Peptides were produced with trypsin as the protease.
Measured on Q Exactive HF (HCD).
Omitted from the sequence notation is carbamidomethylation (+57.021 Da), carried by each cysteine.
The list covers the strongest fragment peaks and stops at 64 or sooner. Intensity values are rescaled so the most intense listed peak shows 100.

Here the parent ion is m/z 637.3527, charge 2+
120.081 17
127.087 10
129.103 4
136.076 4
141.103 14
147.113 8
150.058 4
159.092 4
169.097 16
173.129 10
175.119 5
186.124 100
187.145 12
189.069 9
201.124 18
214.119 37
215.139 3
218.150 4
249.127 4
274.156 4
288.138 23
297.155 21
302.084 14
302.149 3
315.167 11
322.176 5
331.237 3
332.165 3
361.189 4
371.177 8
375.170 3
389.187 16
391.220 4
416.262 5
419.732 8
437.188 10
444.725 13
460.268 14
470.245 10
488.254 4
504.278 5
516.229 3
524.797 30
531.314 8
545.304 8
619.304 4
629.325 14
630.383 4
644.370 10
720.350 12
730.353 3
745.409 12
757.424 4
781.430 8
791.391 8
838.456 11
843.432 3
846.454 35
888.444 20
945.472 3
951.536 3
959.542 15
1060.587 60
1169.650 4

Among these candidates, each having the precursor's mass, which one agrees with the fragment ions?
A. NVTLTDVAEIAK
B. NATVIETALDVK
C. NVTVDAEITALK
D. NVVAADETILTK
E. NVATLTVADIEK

A, NVTLTDVAEIAK. Matched fragment ions of the b and y series: 11 for A, 1 for B, 6 for C, 3 for D and 3 for E.

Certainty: 99%
Assignments: 129.103 -> y1-H2O, 147.113 -> y1, 186.124 -> a2, 187.145 -> internal TL-CO, 201.124 -> y2-NH3, 214.119 -> b2, 215.139 -> internal TL, 218.150 -> y2, 297.155 -> b3-H2O, 315.167 -> b3, 331.237 -> y3, 531.314 -> y5, 630.383 -> y6, 745.409 -> y7, 846.454 -> y8, 959.542 -> y9, 1060.587 -> y10